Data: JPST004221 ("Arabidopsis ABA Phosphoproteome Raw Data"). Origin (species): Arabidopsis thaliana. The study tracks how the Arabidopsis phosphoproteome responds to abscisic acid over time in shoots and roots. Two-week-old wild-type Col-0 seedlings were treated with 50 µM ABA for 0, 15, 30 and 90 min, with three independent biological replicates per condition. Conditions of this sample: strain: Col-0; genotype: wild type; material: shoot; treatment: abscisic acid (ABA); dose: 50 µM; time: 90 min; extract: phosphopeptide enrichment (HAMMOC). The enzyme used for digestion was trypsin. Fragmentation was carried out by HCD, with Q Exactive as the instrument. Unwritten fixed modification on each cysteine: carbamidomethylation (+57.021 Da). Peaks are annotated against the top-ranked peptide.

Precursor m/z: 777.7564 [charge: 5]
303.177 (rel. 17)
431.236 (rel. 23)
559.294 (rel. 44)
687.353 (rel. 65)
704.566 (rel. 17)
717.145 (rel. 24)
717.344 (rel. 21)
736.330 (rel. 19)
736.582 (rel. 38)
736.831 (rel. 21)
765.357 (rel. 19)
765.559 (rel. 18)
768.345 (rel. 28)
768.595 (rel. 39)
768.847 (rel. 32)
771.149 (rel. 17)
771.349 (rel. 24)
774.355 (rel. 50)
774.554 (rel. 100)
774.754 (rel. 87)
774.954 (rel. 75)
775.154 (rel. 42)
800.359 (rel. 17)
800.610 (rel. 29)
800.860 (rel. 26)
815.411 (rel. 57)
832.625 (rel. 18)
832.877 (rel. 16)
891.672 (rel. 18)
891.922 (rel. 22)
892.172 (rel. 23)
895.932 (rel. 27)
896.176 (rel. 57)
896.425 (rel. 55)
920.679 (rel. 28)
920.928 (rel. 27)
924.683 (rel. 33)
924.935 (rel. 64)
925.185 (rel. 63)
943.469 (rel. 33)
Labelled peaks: 303.177 is y2 +QR, 431.236 is y3 +Q, 559.294 is y4 +Q, 687.353 is y5 +Q, 815.411 is y6 +Q, 943.469 is y7 +Q, 774.355 is p-NH3^5, 774.554 is p-NH3^5 M+1, 774.754 is p-NH3^5 M+2, 774.954 is p-NH3^5 M+3
Candidates, best first:
- (+42.01)-M(+15.99)DPNESHHHHQQQQLHHLHQQQQQQQQQQR - low, 60%
- something else - low, 40%
Precursor neutral mass: 3883.746 Da